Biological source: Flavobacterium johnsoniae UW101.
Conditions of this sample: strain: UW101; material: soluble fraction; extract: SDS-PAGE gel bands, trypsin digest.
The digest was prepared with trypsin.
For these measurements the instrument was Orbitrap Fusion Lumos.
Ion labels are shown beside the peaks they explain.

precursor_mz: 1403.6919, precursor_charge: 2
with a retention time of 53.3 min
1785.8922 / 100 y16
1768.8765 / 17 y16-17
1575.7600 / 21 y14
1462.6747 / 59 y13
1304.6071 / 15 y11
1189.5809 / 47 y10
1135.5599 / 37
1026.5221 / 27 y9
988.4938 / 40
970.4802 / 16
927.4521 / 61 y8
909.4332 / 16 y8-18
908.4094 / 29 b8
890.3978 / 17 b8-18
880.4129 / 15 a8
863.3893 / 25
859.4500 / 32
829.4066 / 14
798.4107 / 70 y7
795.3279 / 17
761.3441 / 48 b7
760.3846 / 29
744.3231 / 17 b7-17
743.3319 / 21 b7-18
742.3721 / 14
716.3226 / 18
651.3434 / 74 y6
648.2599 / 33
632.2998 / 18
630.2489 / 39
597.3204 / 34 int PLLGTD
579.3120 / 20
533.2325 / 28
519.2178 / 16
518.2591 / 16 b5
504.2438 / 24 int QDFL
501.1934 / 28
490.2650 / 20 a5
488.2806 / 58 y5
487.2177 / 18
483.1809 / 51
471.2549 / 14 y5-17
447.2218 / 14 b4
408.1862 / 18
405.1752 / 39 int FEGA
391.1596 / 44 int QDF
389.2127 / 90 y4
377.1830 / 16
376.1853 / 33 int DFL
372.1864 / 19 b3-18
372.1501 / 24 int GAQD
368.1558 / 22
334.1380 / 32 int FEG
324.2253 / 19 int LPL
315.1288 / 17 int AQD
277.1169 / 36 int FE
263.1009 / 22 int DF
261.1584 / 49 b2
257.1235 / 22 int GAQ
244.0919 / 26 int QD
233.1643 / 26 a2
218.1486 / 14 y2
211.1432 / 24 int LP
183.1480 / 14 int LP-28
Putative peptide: IFEGAQDFLPLLGTDYVEFYVGNAK - confident
Modified residues: none | Mass error: -7.4 ppm | Cleavages seen: 17 of 24 | Organism: Flavobacterium johnsoniae | Observed mass: 2805.369 Da | Order not shown by the fragments: I1-F2, E3-G4, Q6-D7, P10-L11, G13-T14, G22-N23, A24-K25